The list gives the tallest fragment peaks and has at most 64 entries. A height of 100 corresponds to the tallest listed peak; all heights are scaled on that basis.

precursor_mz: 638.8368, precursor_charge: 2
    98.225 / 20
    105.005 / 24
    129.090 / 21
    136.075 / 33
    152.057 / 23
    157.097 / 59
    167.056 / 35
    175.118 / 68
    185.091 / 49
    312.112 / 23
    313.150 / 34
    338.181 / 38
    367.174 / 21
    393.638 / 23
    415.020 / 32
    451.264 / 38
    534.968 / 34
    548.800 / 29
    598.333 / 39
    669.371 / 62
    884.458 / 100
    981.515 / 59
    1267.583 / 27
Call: [-17.0265]-QALPSQAFIYR (99%)
Molecular formula: C60H89N15O16
Calculated monoisotopic mass: 1275.6612 Da
Precursor error: -1.7 ppm
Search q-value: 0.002
Source protein: Constitutive coactivator of peroxisome proliferator-activated receptor gamma (FAM120B, Q96EK7)
Position in protein: 613-623
Organism: Homo sapiens
Observed mass: 1275.659 Da
Order taken from the database: Q1-L3, S5-Q6
Fragment matches: [(136.075, "imm. Y"), (157.097, "PS-CO internal"), (175.118, "y1"), (185.091, "PS internal"), (313.150, "PSQ internal"), (338.181, "y2"), (451.264, "y3"), (598.333, "y4"), (669.371, "y5"), (884.458, "y7"), (981.515, "y8")]

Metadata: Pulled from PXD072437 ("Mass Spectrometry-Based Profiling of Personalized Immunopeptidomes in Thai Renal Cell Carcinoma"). The sample was obtained from Homo sapiens. Immunopeptidomes of renal cell carcinoma tumours from 13 patients were profiled to find tumour-specific HLA class I ligands and neoantigens. Patient exome sequencing gave personalised protein databases. Peptides were identified by database search and de novo sequencing, and each tumour's peptides were fractionated and run as a fraction series. The sample: material: kidney tumour tissue; clinical group: renal cell carcinoma; extract: HLA class I immunopeptides (W6/32 immunoprecipitation); fraction: 3. Undigested sample; no protease applied. The mass spectrometer was Q Exactive HF.